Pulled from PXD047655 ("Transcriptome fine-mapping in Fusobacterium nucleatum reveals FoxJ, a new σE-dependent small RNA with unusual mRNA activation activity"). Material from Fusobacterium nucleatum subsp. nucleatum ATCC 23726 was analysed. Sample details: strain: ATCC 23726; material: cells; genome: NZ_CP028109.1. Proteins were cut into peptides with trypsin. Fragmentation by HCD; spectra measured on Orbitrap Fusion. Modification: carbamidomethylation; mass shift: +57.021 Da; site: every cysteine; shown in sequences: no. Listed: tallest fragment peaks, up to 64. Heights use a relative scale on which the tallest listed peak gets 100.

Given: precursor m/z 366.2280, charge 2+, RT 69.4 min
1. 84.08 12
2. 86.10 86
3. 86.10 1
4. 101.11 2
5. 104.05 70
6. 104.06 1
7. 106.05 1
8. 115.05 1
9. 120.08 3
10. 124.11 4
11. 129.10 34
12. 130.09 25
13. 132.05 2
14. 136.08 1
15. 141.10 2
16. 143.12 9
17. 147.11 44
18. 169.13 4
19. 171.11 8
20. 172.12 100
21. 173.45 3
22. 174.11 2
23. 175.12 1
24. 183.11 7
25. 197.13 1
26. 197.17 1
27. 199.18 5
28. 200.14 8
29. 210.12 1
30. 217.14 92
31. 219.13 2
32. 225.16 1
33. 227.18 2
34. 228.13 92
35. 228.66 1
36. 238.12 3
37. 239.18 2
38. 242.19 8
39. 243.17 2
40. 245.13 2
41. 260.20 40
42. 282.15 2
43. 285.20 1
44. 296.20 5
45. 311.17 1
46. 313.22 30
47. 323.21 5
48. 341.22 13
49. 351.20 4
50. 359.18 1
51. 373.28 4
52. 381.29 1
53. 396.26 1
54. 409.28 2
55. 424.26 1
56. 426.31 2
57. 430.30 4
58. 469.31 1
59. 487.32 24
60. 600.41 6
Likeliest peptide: MIGGLLK (confidence 99%)
Modified residues: none
Molecular formula: C33H62N8O8S
Calculated monoisotopic mass: 730.4411 Da
Explained intensity: 73%
Bonds covered: 6 of 6
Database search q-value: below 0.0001
Protein match: Protein translocase subunit SecA (secA, D5RFL2)
Residues: 1-7
Organism: Fusobacterium nucleatum
Precursor neutral mass: 730.441 Da
Peak assignments: {"147.11": "y1", "260.20": "y2", "373.28": "y3", "430.30": "y4", "487.32": "y5", "600.41": "y6", "245.13": "b2", "359.18": "b4", "129.10": "y1-H2O", "130.09": "y1-NH3", "242.19": "y2-H2O", "243.17": "y2-NH3", "217.14": "a2", "115.05": "internal GG", "143.12": "internal IG-CO", "171.11": "internal IG", "199.18": "internal LL-CO", "227.18": "internal LL", "228.13": "internal IGG", "341.22": "internal IGGL", "84.08": "imm(K-NH3)", "86.10": "imm(L/I)", "101.11": "imm(K)", "104.05": "imm(M)"}